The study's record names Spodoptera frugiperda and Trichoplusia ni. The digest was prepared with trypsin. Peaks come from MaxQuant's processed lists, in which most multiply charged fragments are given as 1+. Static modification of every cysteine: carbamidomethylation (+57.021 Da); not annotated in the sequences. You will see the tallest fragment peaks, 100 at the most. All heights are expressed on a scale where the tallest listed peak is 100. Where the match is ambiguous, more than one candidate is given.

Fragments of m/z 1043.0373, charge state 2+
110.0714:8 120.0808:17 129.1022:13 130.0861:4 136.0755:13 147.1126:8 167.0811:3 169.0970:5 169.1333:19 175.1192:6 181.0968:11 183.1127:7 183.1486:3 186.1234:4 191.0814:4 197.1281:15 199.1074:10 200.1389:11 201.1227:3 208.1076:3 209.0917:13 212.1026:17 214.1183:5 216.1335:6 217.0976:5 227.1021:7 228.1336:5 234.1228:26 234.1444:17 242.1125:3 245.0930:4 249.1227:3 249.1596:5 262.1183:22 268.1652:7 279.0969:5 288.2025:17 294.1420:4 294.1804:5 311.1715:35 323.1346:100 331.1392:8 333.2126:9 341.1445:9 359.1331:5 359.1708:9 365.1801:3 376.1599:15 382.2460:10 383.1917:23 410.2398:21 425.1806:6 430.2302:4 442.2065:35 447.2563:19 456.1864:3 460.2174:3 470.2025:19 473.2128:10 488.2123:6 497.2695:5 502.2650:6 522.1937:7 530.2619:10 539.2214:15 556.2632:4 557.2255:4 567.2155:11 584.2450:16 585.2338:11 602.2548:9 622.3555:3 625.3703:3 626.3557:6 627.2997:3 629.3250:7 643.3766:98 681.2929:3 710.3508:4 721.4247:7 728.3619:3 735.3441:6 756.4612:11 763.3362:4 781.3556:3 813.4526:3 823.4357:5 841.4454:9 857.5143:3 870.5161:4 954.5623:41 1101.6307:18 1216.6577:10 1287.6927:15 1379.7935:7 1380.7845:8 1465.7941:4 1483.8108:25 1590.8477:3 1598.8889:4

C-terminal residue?
Lysine (K).

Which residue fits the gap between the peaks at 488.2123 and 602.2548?
The gap is 114.0425, which matches asparagine (N), residue mass 114.0429.

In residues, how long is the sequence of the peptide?
19 residues in total.

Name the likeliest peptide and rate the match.
EPNFNPVADFPTLPVNVSK (confidence 99%)

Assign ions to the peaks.
ion	m/z
y_1	147.1126
y_2	234.1444
y_3	333.2126
y_4	447.2563
y_6	643.3766
y_7	756.4612
y_8	857.5143
y_9	954.5623
y_10	1101.6307
y_11	1216.6577
y_12	1287.6927
y_14	1483.8108
b_2	227.1021
b_3	341.1445
b_4	488.2123
b_5	602.2548
y_1-H2O	129.1022
y_1-NH3	130.0861
y_2-H2O	216.1335
y_4-NH3	430.2302
y_6-H2O	625.3703
y_6-NH3	626.3557
y_14-H2O	1465.7941
b_2-H2O	209.0917
b_3-H2O	323.1346
b_4-H2O	470.2025
b_5-H2O	584.2450
b_5-NH3	585.2338
b_6-H2O	681.2929
b_7-NH3	781.3556
a_2	199.1074
a_4	460.2174
int PV-CO	169.1333
int VN-CO	186.1234
int PV	197.1281
int PN	212.1026
int VN	214.1183
int NF-CO	234.1228
int NF	262.1183
int PVA	268.1652
int NPV	311.1715
int PNF	359.1708
int NFN	376.1599
int PVAD	383.1917
int PVNV	410.2398
int PNFN	473.2128
int PVNVS	497.2695
int PVADF	530.2619
int PTLPVN	622.3555
Imm-F	120.0808

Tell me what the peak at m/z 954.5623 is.
Ion y_9 is the peak at m/z 954.5623: the last 9 residues (PTLPVNVSK), charge 1+.

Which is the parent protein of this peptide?
RING-type E3 ubiquitin transferase (SFRICE_000945, A0A2H1WY04, Spodoptera frugiperda), residues 550 to 568; it is shared, with other genes numbering 1.

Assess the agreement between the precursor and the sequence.
Error +1.1 ppm vs. calculated m/z 1043.0362.